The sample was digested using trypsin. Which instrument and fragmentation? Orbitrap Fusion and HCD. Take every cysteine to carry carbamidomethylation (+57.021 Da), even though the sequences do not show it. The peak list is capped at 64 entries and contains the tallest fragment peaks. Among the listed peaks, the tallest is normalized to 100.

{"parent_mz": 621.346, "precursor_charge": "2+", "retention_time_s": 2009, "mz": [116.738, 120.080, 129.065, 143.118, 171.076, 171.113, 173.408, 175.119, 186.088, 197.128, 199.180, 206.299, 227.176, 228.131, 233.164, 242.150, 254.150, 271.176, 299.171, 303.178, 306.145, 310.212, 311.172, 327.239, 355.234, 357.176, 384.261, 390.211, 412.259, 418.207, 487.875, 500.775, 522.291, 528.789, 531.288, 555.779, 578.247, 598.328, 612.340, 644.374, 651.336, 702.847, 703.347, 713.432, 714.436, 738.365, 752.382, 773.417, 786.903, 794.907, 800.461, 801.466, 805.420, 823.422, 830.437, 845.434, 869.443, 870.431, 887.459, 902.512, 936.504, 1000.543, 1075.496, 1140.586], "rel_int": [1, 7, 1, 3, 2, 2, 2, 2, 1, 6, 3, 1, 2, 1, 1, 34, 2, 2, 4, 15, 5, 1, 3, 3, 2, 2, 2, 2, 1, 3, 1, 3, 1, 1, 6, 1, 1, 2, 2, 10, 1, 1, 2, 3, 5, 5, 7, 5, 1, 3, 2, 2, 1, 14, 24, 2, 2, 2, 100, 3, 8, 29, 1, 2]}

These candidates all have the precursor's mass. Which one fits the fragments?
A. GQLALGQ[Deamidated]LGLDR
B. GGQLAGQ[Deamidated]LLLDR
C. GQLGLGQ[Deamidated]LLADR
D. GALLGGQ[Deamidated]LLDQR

D

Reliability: 99%
Ion assignments:
b2 129.065
internal LG-28 143.118
internal LG 171.113
y1 175.119
internal LL-28 199.180
internal LL 227.176
b3 242.150
y2 303.178
a4 327.239
b4 355.234
internal LDQ 357.176
a5 384.261
b5 412.259
y3 418.207
y9^2+ 500.775
y4 531.288
prec-18^2+ 612.340
y5 644.374
y6 773.417
y7 830.437
y8-18 869.443
y8-17 870.431
y8 887.459
y9 1000.543